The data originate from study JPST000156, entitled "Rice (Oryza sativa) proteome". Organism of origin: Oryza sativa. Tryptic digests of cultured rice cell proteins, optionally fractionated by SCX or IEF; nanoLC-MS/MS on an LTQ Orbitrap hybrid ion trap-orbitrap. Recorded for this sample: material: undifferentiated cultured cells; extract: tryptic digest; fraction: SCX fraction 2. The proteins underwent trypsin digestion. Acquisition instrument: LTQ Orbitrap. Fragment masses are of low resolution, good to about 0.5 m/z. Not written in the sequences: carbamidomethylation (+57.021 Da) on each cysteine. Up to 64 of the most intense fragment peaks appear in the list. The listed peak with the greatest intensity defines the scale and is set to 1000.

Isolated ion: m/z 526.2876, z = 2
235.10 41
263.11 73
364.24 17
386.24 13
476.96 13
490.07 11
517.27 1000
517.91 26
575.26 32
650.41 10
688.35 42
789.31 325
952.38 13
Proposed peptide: VYTLEEVAK (confidence 99%)
Modifications: none | Elemental formula: C48H78N10O16 | Calculated mass: 1050.5597 Da | Share of listed intensity explained: 95% | Cleavages seen: 3 of 8 | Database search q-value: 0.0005 | Organism: Oryza sativa | Neutral mass: 1050.561 Da
Fragment matches:
- a2, 235.10
- b2, 263.11
- b3, 364.24
- precursor-H2O²⁺, 517.27
- y5, 575.26
- y6, 688.35
- y7, 789.31